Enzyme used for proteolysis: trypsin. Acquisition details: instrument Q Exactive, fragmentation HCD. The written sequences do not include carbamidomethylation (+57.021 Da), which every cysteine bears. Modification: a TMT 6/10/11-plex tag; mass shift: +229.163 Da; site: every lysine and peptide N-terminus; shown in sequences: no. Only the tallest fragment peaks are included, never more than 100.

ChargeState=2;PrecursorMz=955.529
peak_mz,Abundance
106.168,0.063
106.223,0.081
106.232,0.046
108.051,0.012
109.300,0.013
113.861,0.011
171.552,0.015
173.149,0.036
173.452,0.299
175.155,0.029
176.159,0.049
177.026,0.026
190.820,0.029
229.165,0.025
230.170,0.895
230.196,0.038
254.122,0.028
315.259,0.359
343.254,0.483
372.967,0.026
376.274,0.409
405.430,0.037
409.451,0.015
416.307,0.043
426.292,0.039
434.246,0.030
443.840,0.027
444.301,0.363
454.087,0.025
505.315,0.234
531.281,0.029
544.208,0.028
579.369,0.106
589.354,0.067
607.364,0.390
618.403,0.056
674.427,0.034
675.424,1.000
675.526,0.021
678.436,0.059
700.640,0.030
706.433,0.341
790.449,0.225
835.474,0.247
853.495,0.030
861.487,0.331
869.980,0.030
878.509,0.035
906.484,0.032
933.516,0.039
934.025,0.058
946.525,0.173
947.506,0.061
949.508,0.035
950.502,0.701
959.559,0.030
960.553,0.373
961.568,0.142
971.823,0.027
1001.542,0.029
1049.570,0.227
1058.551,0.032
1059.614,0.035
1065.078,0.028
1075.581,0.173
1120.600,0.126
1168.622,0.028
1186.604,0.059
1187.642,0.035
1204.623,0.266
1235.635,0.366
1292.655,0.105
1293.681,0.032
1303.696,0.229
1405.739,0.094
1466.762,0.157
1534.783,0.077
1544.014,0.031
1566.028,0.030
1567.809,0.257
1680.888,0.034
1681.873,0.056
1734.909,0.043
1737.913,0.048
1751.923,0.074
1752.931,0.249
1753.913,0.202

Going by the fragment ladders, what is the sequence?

Converting the precursor at m/z 955.529 (2+) to neutral mass gives 1909.043 Da.

With water plus a proton (19.018) as the starting point, the y ladder from the C-terminus reads:
y1 376.274: +357.256 = K(+229.16)
y2 505.315: +129.041 = E
y3 618.403: +113.088 = L/I
y4 675.424: +57.021 = G
y5 790.449: +115.025 = D
y6 861.487: +71.038 = A
y7 960.553: +99.066 = V
y8 1075.581: +115.028 = D
y9 1204.623: +129.042 = E
y10 1303.696: +99.073 = V
y11 1466.762: +163.066 = Y
y12 1567.809: +101.047 = T
Gap from the last y ion to MH+: 342.24 = L/I with the terminal +229.16

The b ions, taken from the N-terminus, build up from a proton (1.007):
b1 343.254: +342.247 = L/I with the terminal +229.16
b2 444.301: +101.047 = T
b3 607.364: +163.063 = Y
b4 706.433: +99.069 = V
b5 835.474: +129.041 = E
b6 950.502: +115.028 = D
b7 1049.570: +99.068 = V
b8 1120.600: +71.030 = A
b9 1235.635: +115.035 = D
b10 1292.655: +57.020 = G
b11 1405.739: +113.084 = L/I
b12 1534.783: +129.044 = E
Going from the last b ion to the whole peptide (MH+ minus water): 357.26 = K(+229.16)

ITYVEDVADGLEK is the matched peptide, and its calculated mass is 1909.045 Da. The mass differences alone cannot distinguish L from I.

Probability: 0.99
Identified fragments:
ion	m/z
y1 +K	376.274
y2 +E	505.315
y3 +L	618.403
y4 +G	675.424
y5 +D	790.449
y6 +A	861.487
y7 +V	960.553
y8 +D	1075.581
y9 +E	1204.623
y10 +V	1303.696
y11 +Y	1466.762
y12 +T	1567.809
b1 +I	343.254
b2 +T	444.301
b3 +Y	607.364
b4 +V	706.433
b5 +E	835.474
b6 +D	950.502
b7 +V	1049.570
b8 +A	1120.600
b9 +D	1235.635
b10 +G	1292.655
b11 +L	1405.739
b12 +E	1534.783
y8-NH3	1058.551
y9-H2O	1186.604
b2-H2O	426.292
b3-H2O	589.354
a1	315.259
a2	416.307
a3	579.369
a4	678.436
precursor-H2O^2+	946.525
tag ion	230.170